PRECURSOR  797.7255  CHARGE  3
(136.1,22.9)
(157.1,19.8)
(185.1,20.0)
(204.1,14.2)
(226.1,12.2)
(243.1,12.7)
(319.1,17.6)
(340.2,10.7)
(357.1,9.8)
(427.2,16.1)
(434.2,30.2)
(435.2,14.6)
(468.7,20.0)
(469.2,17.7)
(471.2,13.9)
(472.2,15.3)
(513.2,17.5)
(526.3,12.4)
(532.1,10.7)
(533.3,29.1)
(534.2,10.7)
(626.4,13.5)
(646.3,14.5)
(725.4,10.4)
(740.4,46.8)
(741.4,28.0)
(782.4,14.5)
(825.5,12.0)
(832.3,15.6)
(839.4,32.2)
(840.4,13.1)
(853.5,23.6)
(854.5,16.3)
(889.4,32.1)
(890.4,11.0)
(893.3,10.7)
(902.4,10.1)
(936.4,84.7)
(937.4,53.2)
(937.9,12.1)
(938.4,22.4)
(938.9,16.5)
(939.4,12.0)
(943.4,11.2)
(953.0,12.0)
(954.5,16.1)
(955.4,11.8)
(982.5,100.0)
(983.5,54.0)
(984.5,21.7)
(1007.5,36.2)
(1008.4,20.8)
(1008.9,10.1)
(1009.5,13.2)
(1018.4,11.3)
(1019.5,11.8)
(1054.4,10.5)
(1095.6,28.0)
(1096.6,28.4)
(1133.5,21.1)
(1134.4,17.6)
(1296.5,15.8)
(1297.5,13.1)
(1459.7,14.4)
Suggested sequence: LRQDLNLEIYDEGGELVDDGK
Match probability: 99%
Elemental formula: C102H163N27O39; Monoisotopic mass: 2390.1601 Da; Precursor mass error: -2.3 ppm; Share of listed intensity explained: 48%; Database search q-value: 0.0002; Neutral mass: 2390.155 Da
Peak assignments: y2 204.1 | y3 319.1 | y4 434.2 | y5 533.3 | y6 646.3 | y8 832.3 | y9 889.4 | y10 1018.4 | y11 1133.5 | y12 1296.5 | b4 513.2 | b5 626.4 | b6 740.4 | b7 853.5 | b7^2 427.2 | b8 982.5 | b9 1095.6 | a8 954.5 | imm Y 136.1 | y5 M+1 534.2 | b6 M+1 741.4 | b7 M+1 854.5 | y9 M+1 890.4 | b8 M+1 983.5 | y11 M+1 1134.4 | y12 M+1 1297.5

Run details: The specimen is from Trichodesmium erythraeum IMS101. Conditions of this sample: strain: IMS101. Protease used: trypsin. For these measurements the instrument was Orbitrap Fusion. Fragment tolerance: 0.5 m/z.